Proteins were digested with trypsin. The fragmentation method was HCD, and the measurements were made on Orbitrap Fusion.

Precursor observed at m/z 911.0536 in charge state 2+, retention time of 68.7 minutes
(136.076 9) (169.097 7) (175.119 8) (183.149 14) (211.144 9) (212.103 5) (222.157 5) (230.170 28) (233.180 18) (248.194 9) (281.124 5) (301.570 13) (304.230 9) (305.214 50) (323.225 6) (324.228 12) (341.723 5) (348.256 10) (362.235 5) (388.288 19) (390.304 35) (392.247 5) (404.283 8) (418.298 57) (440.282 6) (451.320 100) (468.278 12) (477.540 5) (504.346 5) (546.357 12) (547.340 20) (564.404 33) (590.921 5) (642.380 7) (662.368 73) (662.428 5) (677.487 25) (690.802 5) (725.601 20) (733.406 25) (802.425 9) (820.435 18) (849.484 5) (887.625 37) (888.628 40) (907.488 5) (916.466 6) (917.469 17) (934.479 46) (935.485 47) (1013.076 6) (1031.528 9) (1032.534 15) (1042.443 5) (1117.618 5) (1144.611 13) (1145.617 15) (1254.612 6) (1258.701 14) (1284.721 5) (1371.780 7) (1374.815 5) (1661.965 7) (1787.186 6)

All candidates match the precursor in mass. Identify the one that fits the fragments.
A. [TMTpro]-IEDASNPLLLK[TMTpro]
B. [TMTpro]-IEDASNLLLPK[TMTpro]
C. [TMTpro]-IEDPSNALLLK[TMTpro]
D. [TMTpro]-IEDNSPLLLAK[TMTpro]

Answer: A

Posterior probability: 99%
Identified fragments: 451.320: y1 | 564.404: y2 | 677.487: y3 | 887.625: y5 | 418.298: b1 | 547.340: b2 | 662.368: b3 | 733.406: b4 | 820.435: b5 | 934.479: b6 | 1031.528: b7 | 1144.611: b8 | 802.425: b5-H2O | 916.466: b6-H2O | 390.304: a1 | 183.149: int PL-CO | 211.144: int PL | 212.103: int NP | 324.228: int PLL | 305.214: cleaved tag | 888.628: y5 13C | 935.485: b6 13C | 1145.617: b8 13C